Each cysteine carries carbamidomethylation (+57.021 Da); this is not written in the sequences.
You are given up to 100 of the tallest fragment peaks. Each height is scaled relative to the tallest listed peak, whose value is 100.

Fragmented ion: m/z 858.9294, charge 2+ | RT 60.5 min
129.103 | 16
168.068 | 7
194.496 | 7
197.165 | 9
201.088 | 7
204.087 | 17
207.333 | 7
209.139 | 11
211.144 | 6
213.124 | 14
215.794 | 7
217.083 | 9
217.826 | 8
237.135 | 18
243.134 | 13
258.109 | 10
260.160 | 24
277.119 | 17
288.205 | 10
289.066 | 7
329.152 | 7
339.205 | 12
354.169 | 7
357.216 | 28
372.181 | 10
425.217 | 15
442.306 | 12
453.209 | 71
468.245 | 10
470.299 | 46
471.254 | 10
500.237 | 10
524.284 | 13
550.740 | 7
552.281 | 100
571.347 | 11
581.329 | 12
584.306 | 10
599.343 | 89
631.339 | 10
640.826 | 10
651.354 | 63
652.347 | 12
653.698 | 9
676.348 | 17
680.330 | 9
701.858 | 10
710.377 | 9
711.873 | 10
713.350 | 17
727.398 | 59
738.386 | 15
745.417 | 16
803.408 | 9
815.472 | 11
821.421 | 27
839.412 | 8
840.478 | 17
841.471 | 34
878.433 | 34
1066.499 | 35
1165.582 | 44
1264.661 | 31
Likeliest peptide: SEVHVVSTPTKDAAEF (0.99)
Elemental formula: C75H117N19O27
Calculated mass: 1715.8366 Da
Precursor mass error: +4.4 ppm
Bonds covered: 10 of 15
Precursor neutral mass: 1715.844 Da
Residues whose order the peaks leave open: S1-E2, V3-H4, P9-T10, K11-D12, E15-F16
Explained peaks: int. AE at 201.088, int. VH-CO at 209.139, b2 at 217.083, int. VH at 237.135, int. DAA at 258.109, y2-H2O at 277.119, a4 at 425.217, b4 at 453.209, a5 at 524.284, b5 at 552.281, int. PTKDAA at 584.306, b12(2+) at 640.826, b6 at 651.354, b13(2+) at 676.348, y6 at 680.330, b14(2+) at 711.873, b7 at 738.386, b8-H2O at 821.421, b8 at 839.412, y8 at 878.433, y10 at 1066.499, y11 at 1165.582, y12 at 1264.661

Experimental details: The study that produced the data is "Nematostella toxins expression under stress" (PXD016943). The sample was taken from Nematostella vectensis. The peptides result from digestion with trypsin. Which instrument and fragmentation? Q Exactive and HCD.